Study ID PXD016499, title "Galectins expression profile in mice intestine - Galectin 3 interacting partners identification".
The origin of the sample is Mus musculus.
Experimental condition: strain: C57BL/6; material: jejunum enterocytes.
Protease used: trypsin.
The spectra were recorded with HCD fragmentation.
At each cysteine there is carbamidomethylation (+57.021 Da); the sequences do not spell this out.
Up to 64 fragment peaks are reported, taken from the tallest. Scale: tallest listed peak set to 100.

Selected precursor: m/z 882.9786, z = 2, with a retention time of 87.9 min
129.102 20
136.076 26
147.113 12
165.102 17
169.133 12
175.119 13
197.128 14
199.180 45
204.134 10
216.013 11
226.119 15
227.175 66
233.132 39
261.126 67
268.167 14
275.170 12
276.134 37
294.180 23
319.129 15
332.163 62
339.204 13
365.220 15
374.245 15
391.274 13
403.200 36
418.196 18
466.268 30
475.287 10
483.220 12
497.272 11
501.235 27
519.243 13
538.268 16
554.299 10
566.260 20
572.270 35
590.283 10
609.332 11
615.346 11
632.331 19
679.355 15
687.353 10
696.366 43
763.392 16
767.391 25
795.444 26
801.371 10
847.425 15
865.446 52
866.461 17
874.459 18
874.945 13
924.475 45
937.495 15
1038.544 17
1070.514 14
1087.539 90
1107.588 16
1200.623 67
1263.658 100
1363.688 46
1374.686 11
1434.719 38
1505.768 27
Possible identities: unknown